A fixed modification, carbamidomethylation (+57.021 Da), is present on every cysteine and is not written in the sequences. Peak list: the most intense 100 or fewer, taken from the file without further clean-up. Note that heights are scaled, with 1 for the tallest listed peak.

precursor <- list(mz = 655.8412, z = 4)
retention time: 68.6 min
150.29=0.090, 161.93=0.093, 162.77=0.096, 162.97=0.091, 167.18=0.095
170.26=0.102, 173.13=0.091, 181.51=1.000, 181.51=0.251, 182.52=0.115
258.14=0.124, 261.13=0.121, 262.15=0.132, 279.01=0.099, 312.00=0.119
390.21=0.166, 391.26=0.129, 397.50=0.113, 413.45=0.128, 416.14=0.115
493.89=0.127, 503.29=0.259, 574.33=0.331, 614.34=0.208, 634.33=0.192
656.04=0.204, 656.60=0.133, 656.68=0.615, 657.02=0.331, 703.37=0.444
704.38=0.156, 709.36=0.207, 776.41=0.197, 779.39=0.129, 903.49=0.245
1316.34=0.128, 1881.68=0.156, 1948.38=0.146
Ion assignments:
y2 +SR	262.15
y3 +Q	390.21
y4 +L	503.29
y5 +A	574.33
y6 +E	703.37
y8 +SL	903.49
b13 2+	709.36
b15-H2O 2+	779.39
y6 M+1	704.38
Matches:
  M[Oxidation]MVLEGALRDIATASAASLEALQSR - about even, 45%
  MM[Oxidation]VLEGALRDIATASAASLEALQSR - about even, 40%
From protein: Uncharacterized protein (CHLRE_18g749797v5, A0A2K3CNK3); Organism: Chlamydomonas reinhardtii

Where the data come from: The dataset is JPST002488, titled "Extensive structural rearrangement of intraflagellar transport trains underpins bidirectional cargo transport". The specimen is from Chlamydomonas reinhardtii. The sample: strain: CC-4422 (dhc1b-3, mt+); genotype: dhc1b-3 temperature-sensitive dynein-2 heavy chain mutant; material: cilia; treatment: 34 °C for 10 hours, in situ DSSO cross-linking; medium: Tris-acetate-phosphate (TAP); extract: DSSO cross-linked peptides, size exclusion chromatography fraction; fraction: SEC A4. Protein cleavage by trypsin. Run on Orbitrap Eclipse.